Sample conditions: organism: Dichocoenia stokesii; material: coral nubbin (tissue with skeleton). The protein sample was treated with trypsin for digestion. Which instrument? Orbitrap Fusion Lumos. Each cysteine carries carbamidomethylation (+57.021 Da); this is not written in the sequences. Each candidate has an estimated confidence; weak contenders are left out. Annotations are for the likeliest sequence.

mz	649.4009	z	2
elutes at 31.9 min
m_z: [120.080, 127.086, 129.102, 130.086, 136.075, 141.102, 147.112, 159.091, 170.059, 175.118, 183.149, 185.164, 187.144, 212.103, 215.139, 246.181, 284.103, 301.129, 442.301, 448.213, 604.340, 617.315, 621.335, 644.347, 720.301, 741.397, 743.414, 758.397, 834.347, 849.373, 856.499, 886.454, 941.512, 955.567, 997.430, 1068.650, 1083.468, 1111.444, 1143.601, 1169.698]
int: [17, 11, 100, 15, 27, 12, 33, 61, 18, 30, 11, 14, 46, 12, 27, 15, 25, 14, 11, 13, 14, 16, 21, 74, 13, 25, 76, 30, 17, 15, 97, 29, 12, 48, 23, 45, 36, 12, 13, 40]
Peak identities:
  175.118 y1
  644.347 y7
  743.414 y8
  856.499 y9
  955.567 y10
  1068.650 y11
  1169.698 y12
  442.301 b4
Rank 1: KTLVLVGAQGVGR
Probability correct: 0.99
Modified residues: none | Formula: C57H104N18O16 | Calculated mass: 1296.7878 Da | Intensity explained: 36% | Backbone bonds with an ion: 7 of 12 | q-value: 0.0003 | Order not fixed by the main ion series: G7-G12